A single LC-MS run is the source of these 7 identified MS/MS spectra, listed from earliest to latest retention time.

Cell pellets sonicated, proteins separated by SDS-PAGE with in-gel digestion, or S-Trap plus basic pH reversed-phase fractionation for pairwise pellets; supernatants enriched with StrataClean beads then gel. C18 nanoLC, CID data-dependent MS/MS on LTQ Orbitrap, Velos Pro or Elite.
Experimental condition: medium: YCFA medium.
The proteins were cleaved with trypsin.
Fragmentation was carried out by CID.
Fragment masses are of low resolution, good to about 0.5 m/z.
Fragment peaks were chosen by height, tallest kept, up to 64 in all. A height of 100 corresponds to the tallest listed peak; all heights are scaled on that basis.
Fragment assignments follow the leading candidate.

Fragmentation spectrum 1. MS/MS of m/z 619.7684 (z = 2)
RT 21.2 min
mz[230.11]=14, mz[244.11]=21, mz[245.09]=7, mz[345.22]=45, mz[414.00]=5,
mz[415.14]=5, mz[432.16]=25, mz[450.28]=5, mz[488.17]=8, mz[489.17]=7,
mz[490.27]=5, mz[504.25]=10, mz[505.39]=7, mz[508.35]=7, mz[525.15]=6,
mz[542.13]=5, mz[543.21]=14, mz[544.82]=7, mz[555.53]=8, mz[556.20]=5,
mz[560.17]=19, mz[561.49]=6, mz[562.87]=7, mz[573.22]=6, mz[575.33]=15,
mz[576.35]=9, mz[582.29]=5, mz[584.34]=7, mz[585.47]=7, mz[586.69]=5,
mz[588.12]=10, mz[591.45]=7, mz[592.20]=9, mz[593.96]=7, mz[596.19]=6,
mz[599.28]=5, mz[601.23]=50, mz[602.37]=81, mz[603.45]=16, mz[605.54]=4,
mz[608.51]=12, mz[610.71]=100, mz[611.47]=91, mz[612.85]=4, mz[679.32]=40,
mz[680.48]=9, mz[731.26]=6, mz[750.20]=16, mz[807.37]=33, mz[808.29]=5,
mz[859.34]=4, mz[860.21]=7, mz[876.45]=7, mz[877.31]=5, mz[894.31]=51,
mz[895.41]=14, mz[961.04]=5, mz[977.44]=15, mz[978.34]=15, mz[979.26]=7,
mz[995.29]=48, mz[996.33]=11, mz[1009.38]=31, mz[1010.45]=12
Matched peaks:
mz,ion
230.11,b(2)
244.11,y(2)
345.22,y(3)
415.14,b(4)-NH3
432.16,b(4)
489.17,b(5)
508.35,y(4)
542.13,b(6)-H2O
543.21,b(6)-NH3
560.17,b(6)
562.87,y(11)++
599.28,b(7)-H2O
610.71,parent-H2O++
679.32,y(6)
680.48,y(6) 13C
731.26,b(8)
807.37,y(8)
808.29,y(8) 13C
894.31,b(9) or y(9)
995.29,b(10)
996.33,b(10) 13C
1009.38,y(10)
1010.45,y(10) 13C
Proposed peptide: NDDSGAGNYTPK
Probability: 0.99
Other possibilities: nothing close

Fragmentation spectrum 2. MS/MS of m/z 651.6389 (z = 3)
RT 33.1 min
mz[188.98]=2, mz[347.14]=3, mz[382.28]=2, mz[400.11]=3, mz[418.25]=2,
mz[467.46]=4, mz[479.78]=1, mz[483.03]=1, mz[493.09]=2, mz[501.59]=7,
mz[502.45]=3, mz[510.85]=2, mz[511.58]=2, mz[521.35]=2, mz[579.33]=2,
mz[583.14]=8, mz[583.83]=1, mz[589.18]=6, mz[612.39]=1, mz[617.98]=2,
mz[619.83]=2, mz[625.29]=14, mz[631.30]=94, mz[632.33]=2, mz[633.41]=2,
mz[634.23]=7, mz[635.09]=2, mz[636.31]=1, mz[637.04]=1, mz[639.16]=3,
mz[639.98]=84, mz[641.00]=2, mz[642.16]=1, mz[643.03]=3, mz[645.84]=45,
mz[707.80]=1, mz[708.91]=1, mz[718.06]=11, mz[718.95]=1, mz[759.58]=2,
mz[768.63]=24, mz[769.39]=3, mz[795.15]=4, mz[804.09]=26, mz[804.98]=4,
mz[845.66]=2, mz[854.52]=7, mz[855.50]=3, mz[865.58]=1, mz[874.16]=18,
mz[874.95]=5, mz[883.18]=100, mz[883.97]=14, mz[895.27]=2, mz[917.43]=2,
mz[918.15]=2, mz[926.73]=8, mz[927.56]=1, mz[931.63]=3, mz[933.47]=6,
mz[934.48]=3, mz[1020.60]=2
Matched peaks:
mz,ion
347.14,b(4)
400.11,b(5)-H2O
418.25,b(5)
521.35,y(5)
589.18,y(16)+++
633.41,y(6)-NH3
645.84,parent-H2O+++
718.06,y(12)++
768.63,y(13)++
804.09,y(14)++
874.16,y(16)-H2O++
883.18,y(16)++
926.73,y(17)++
Proposed peptide: TSGTATYNHSPWESTSVK
Probability: 0.99
Other possibilities: nothing close

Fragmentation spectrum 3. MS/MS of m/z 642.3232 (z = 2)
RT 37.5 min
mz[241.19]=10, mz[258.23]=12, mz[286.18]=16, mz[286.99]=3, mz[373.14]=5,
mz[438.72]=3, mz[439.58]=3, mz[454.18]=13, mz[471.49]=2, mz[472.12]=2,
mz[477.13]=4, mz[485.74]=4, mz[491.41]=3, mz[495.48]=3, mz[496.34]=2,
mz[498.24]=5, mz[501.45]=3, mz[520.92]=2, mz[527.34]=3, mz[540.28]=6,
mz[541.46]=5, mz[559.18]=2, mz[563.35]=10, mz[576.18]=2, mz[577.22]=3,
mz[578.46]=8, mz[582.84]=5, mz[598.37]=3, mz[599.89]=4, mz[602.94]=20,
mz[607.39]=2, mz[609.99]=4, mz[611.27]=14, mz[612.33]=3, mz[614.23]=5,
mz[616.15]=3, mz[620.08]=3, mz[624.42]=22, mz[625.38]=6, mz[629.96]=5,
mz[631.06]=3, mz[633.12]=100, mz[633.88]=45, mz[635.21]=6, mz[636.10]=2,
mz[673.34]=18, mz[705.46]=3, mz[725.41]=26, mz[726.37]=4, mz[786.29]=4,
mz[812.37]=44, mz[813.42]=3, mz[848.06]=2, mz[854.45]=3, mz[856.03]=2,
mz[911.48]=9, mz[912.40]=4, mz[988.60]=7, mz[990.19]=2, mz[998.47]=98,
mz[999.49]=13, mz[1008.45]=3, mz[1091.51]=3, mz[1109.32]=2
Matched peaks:
mz,ion
258.23,a(2) or y(2)-H2O
286.18,b(2)
373.14,b(3)
454.18,b(4)-H2O
540.28,y(4)
598.37,b(6)-H2O
633.12,parent-H2O++
725.41,y(6)
812.37,y(7)
813.42,y(7) 13C
911.48,y(8)
912.40,y(8) 13C
998.47,y(9)
999.49,y(9) 13C
1008.45,b(9)
1091.51,b(10)-H2O
Proposed peptide: WVSVSGQTYTR
Probability: 0.99
Other possibilities: nothing close

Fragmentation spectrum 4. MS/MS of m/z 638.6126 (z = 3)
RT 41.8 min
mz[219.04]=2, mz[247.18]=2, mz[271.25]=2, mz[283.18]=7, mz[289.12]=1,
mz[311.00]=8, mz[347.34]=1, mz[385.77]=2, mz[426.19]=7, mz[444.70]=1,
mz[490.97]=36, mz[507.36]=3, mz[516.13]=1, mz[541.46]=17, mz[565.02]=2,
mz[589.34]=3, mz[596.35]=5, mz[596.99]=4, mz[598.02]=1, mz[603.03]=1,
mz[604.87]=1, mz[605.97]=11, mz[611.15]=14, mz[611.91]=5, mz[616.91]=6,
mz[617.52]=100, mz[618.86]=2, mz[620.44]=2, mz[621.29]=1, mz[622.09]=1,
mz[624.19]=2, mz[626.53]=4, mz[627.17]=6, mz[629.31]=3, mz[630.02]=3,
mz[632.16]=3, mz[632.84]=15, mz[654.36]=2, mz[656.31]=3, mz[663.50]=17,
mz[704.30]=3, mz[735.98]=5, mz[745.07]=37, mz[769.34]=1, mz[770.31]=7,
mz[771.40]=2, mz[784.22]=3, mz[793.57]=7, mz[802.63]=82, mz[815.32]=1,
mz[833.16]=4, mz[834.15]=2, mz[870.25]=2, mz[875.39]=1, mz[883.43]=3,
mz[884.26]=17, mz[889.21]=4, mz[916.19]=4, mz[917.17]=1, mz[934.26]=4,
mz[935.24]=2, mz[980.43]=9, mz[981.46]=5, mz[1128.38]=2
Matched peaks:
mz,ion
311.00,b(2)
426.19,b(3)
490.97,y(9)++
541.46,y(10)++
605.97,y(11)++
632.84,parent-H2O+++
654.36,y(12)-H2O++
656.31,y(6)
663.50,y(12)++
704.30,b(5)
745.07,y(13)++
770.31,y(7)
771.40,y(7) 13C
784.22,b(13)++
802.63,y(14)++
833.16,b(6)
834.15,b(6) 13C
883.43,y(8)
884.26,b(15)++ or y(15)++
916.19,b(7)-H2O
917.17,b(7)-H2O 13C
934.26,b(7)
935.24,b(7) 13C
980.43,y(9)
981.46,y(9) 13C
Proposed peptide: M(+15.99)YDYDETPINDGHSLK
Probability: 0.99
Other possibilities: nothing close

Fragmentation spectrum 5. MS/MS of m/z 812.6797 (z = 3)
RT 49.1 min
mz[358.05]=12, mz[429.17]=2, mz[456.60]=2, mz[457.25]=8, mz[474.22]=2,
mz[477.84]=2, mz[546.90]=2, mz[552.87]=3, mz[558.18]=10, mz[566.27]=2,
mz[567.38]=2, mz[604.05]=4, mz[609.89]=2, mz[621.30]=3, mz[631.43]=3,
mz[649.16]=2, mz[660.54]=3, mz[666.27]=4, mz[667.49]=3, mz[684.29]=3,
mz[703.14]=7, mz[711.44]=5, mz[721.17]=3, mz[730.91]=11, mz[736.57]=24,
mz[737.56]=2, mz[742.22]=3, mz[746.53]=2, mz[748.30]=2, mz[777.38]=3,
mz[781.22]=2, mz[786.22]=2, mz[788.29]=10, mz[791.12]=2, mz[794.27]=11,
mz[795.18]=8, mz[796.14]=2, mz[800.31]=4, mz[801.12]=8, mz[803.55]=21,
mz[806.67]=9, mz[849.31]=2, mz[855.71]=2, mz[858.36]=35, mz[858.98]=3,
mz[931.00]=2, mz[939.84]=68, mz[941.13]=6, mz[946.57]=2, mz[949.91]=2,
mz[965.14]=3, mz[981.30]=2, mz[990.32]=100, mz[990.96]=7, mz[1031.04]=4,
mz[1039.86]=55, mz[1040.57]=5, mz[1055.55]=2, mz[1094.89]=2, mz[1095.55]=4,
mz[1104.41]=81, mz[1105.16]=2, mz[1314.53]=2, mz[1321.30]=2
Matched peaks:
mz,ion
358.05,b(3)
457.25,b(4)
477.84,y(9)++
558.18,b(5)
684.29,b(12)++
711.44,y(7)
721.17,b(6)
736.57,y(14)++
806.67,parent-H2O+++
858.36,y(16)++
939.84,y(17)++
990.32,y(18)++
1039.86,y(19)++
1104.41,y(20)++
Proposed peptide: DIEVTYDEDDDGDDKGVSGTYK
Probability: 0.99
Other possibilities: nothing close

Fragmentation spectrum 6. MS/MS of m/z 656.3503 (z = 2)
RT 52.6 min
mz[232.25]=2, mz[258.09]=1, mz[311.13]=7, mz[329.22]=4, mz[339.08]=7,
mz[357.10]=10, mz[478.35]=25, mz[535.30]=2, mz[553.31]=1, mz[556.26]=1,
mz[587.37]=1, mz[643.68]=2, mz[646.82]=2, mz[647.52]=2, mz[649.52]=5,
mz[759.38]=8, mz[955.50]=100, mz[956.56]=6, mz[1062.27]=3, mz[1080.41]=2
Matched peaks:
mz,ion
232.25,y(2)
258.09,b(3)
329.22,a(4)
339.08,b(4)-H2O
357.10,b(4)
478.35,y(9)++
535.30,b(6)-H2O
553.31,b(6)
587.37,y(5)
759.38,y(7)
955.50,y(9)
956.56,y(9) 13C
Proposed peptide: EAGVPVGDELIGR
Probability: 0.99
Other possibilities: nothing close

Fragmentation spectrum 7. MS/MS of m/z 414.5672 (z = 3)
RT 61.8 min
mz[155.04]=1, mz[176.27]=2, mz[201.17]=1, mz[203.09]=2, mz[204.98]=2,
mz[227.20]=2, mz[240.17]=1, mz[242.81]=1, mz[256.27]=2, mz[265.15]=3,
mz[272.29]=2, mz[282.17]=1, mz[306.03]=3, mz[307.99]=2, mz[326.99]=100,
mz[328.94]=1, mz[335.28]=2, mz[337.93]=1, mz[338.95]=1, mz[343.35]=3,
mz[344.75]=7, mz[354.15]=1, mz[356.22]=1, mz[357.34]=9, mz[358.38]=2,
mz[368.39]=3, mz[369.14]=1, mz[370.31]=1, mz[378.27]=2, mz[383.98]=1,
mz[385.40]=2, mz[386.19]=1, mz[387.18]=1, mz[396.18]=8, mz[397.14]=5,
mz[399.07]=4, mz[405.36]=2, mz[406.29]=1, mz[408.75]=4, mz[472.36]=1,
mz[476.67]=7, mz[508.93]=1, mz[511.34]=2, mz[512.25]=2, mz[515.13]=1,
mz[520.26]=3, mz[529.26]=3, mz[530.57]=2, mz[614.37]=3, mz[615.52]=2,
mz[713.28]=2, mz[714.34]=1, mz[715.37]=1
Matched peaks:
mz,ion
272.29,y(2)
357.34,b(8)++
368.39,y(3)-NH3
385.40,y(3)
511.34,y(5)-H2O
529.26,y(5)
614.37,b(7)
Proposed peptide: TGGLADVVGSLPR
Probability: 0.90
Other possibilities: nothing close